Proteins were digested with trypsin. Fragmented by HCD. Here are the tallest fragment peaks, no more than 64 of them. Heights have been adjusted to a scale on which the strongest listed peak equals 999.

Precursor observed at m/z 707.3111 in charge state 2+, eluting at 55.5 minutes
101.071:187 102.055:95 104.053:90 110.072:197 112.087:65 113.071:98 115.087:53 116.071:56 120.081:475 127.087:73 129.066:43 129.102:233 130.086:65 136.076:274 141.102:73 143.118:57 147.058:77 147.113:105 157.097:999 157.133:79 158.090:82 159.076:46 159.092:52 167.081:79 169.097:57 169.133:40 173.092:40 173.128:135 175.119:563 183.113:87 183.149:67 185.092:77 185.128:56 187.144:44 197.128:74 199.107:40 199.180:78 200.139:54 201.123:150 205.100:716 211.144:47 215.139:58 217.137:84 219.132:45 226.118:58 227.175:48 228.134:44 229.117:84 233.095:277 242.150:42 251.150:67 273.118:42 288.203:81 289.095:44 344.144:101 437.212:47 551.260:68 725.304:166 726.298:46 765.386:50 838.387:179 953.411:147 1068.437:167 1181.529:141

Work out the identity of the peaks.
175.12 (y1), 437.21 (y3), 551.26 (y4), 725.30 (y5), 838.39 (y6), 953.41 (y7), 1068.44 (y8), 1181.53 (y9), 233.10 (b2), 158.09 (y1-17), 273.12 (y2-17), 205.10 (a2), 344.14 (internal LDD), 104.05 (Imm-M), 112.09 (Imm-R-17), 120.08 (Imm-F)

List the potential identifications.
TMLDDLC[Propionamide]NFDR
Probability: 90%

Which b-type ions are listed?
b2.

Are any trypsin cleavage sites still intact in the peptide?
The peptide contains none.